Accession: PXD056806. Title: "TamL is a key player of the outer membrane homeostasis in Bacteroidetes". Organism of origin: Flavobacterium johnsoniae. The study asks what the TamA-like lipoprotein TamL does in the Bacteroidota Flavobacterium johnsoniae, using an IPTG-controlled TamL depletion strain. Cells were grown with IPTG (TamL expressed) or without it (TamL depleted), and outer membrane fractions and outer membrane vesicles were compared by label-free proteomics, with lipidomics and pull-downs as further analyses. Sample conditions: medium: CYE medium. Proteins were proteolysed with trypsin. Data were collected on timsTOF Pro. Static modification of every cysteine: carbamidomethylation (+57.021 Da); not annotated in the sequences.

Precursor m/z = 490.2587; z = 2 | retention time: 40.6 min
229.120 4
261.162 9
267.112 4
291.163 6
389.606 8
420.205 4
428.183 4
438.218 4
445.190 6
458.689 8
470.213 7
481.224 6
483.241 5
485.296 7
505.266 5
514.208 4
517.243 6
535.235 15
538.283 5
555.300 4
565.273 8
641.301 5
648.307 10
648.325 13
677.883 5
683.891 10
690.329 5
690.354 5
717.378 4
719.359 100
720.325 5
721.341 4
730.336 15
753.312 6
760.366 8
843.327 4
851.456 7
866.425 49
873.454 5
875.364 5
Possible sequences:
- IFAIDESGK (likely)
- IFALDESGK (unlikely)
The I/L forms fit the peaks equally well.
Precursor neutral mass: 978.503 Da
Peak annotations, taking the likeliest candidate:
229.120 4 int ID
261.162 9 b2
267.112 4 unknown
291.163 6 y3
389.606 8 unknown
420.205 4 y4
428.183 4 unknown
438.218 4 unknown
445.190 6 int IDES
458.689 8 unknown
470.213 7 unknown
481.224 6 unknown
483.241 5 unknown
485.296 7 unknown
505.266 5 unknown
514.208 4 unknown
517.243 6 unknown
535.235 15 y5
538.283 5 unknown
555.300 4 unknown
565.273 8 unknown
641.301 5 unknown
648.307 10 unknown
648.325 13 y6
677.883 5 unknown
683.891 10 unknown
690.329 5 unknown
690.354 5 unknown
717.378 4 unknown
719.359 100 y7
720.325 5 unknown
721.341 4 unknown
730.336 15 unknown
753.312 6 unknown
760.366 8 unknown
843.327 4 unknown
851.456 7 unknown
866.425 49 y8
873.454 5 unknown
875.364 5 unknown